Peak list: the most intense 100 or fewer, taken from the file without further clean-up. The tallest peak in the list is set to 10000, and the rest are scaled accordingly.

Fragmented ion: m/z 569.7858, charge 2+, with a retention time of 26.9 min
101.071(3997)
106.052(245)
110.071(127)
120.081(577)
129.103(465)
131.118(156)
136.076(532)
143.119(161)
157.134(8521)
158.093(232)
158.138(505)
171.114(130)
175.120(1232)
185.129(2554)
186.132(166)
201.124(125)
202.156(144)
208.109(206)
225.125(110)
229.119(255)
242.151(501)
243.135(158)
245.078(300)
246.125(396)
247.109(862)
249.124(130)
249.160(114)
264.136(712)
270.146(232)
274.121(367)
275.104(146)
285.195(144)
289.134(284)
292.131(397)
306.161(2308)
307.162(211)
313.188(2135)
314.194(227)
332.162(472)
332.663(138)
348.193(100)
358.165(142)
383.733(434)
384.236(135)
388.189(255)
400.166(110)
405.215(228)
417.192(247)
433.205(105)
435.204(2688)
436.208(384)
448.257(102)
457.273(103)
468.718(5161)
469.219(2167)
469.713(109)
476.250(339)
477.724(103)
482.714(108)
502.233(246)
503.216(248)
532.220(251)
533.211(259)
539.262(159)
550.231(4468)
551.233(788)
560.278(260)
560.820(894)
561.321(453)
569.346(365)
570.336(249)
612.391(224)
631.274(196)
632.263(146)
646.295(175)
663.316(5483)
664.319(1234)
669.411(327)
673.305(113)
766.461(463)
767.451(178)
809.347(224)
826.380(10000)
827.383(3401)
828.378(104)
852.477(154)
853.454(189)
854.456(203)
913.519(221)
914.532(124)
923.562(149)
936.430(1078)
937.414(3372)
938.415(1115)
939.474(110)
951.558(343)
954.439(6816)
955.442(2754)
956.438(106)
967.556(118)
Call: AIQYLDEMR
Conf.: high
Formula: C49H79N13O16S
Calculated mass: 1137.5488 Da
Backbone bonds with an ion: 7 of 8
Protein match: Fe-S oxidoreductase (SAMN02745219_00879, A0A1M6DAP5)
Precursor neutral mass: 1137.557 Da
Termini: one end was not made by the enzyme
Order taken from the database: A1-I2
Fragment matches:
175.120	y1 +R
306.161	y2 +M
435.204	y3 +E
550.231	y4 +D
663.316	y5 +L
332.162	y5(2+)
826.380	y6 +Y
954.439	y7 +Q
477.724	y7(2+)
185.129	b2 +AI
313.188	b3 +Q
476.250	b4 +Y
158.093	y1-NH3
289.134	y2-NH3
417.192	y3-H2O
532.220	y4-H2O
646.295	y5-NH3
809.347	y6-NH3
936.430	y7-H2O
937.414	y7-NH3
468.718	y7-H2O(2+)
157.134	a2
285.195	a3
448.257	a4
201.124	int LD-CO
229.119	int LD
242.151	int IQ
245.078	int DE
264.136	int QY-CO
292.131	int QY
358.165	int LDE
405.215	int IQY
101.071	immonium Q
136.076	immonium Y
158.138	a2 13C
186.132	b2 13C
307.162	y2 13C
314.194	b3 13C
332.663	y5(2+) 13C
436.208	y3 13C
469.219	y7-H2O(2+) 13C
551.233	y4 13C
664.319	y5 13C
827.383	y6 13C
938.415	y7-NH3 13C
955.442	y7 13C
956.438	y7 13C2

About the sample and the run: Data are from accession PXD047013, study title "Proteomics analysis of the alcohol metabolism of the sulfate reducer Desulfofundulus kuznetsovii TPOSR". The analysed material came from Desulfofundulus sp. TPOSR. Sample details: strain: TPOSR (DSM 110707); genome: GCF_011393055.1; material: cells; treatment: lactate (20 mM) as electron donor; time: mid-exponential phase. Cleaved with trypsin. Mass spectrometer: Orbitrap Exploris 480. Fragmentation method: HCD.